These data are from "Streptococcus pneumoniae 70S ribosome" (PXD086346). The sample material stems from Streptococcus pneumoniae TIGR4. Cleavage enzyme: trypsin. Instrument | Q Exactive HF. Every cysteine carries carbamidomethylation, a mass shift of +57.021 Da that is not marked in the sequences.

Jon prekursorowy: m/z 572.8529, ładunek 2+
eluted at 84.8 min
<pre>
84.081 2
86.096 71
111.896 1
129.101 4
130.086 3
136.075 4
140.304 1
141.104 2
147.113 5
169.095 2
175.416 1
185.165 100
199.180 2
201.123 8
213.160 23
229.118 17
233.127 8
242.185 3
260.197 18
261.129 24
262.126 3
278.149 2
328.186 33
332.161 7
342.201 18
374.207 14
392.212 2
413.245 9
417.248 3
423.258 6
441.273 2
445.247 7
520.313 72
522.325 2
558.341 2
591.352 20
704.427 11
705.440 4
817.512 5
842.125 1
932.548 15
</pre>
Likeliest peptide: VIDLLAPYLK
Chance of being right: 99%
Modified residues: none
Error: +0.8 ppm
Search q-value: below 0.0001
Source protein: ATP synthase subunit beta (atpD, Q97PT6)
Precursor neutral mass: 1143.691 Da
Fragment matches: 147.11 y1 | 260.20 y2 | 423.26 y3 | 520.31 y4 | 591.35 y5 | 704.43 y6 | 817.51 y7 | 932.55 y8 | 213.16 b2 | 328.19 b3 | 441.27 b4 | 129.10 y1-H2O | 130.09 y1-NH3 | 242.19 y2-H2O | 185.17 a2 | 201.12 int. ID-CO | 229.12 int. ID | 332.16 int. APY | 342.20 int. IDL | 374.21 int. PYL | 445.25 int. LAPY | 84.08 Imm-K-NH3 | 86.10 Imm-L/I | 136.08 Imm-Y